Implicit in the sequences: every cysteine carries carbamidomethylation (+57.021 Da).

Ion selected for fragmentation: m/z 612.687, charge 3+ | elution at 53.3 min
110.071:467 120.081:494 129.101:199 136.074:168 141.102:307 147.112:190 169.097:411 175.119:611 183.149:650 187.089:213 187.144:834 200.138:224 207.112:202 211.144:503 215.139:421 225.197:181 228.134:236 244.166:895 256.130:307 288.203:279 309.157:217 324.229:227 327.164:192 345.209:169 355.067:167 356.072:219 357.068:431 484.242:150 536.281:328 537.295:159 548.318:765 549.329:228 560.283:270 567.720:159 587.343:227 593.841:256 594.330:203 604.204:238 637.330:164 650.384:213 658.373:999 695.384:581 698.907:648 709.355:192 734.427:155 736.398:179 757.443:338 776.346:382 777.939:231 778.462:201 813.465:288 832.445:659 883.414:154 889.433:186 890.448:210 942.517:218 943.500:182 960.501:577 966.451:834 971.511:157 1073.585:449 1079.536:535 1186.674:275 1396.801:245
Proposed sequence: LPASAPILLQHFPLYR
Certainty: confident, 99%
Formula: C89H138N22O20
Monoisotopic mass: 1835.0458 Da
Share of listed intensity explained: 42%
From protein: Metallophosphoesterase 1 (MPPE1, A0A3Q1MCX7)
Organism: Bos taurus
Labelled peaks:
| m/z | ion |
|---|---|
| 110.07 | Imm-H |
| 120.08 | Imm-F |
| 136.07 | Imm-Y |
| 175.12 | y1 |
| 183.15 | a2 |
| 211.14 | b2 |
| 256.13 | int(PAS) |
| 324.23 | int(PIL) |
| 327.16 | int(PASA) |
| 537.30 | b6 |
| 548.32 | y4 |
| 593.84 | y9^2 |
| 650.38 | b7 |
| 695.38 | y5 |
| 698.91 | y11^2 |
| 734.43 | y12^2 |
| 777.94 | y13^2 |
| 813.47 | y14^2 |
| 832.45 | y6 |
| 960.50 | y7 |
| 1073.59 | y8 |
| 1186.67 | y9 |
| 1396.80 | y11 |

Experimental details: This one is from Bos taurus. The sample: strain: Holstein; material: rumen epithelium. enzyme=trypsin. Instrument: Q Exactive HF (fragmentation by HCD).